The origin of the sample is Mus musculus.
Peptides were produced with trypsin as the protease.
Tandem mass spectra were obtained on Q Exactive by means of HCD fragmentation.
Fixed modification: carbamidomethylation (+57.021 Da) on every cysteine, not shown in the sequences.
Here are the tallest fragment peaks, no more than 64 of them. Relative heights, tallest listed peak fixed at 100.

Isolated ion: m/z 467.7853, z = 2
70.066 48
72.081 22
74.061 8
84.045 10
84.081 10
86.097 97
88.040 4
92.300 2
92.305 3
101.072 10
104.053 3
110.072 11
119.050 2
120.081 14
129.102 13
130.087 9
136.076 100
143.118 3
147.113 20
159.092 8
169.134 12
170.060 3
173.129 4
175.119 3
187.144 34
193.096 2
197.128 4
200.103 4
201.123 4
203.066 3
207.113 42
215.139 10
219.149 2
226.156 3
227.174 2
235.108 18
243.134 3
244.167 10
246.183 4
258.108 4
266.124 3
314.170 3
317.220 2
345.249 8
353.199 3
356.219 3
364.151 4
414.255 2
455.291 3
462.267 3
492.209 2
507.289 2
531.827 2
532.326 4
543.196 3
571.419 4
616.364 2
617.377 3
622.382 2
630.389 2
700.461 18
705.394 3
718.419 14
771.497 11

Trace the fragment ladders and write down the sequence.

The neutral mass is 933.556 Da for the 2+ precursor at m/z 467.7853.

y-ion ladder, read starting at the C-terminus, from H2O plus a proton (19.018):
y1 147.113: +128.095 = K
y2 246.183: +99.070 = V
y3 345.249: +99.066 = V
y5 571.419: +226.170 = a gap consistent with L/I + L/I
y6 700.461: +129.042 = E
y7 771.497: +71.036 = A
Whole peptide (MH+) minus the last y ion: 163.07 = Y

Take a proton (1.007) as the start and read the b series from the N-terminus:
b2 235.108: +234.101 = perhaps A + Y, or F + S, or H + P (order unknown)
b3 364.151: +129.043 = E

Result: YAE<226.170>VVK, incomplete where a mass is shown.

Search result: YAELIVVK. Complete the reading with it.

Gap 226.170 -> LI (226.168)
Total: 933.554 Da calculated, 933.556 Da from the precursor.

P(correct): 99%
Assigned peaks:
immonium Y: 136.08
immonium L/I: 86.10
a2: 207.11
immonium V: 72.08
y1: 147.11
b2: 235.11
y6: 700.46
y1-H2O: 129.10
y7: 771.50
immonium E-H2O: 84.05
immonium K-NH3: 84.08
internal-EL-CO: 215.14
y1-NH3: 130.09
y3: 345.25
y5: 571.42
b3: 364.15
y2: 246.18
internal-EL: 243.13
internal-ELI: 356.22
internal-AEL: 314.17
internal-LI: 227.17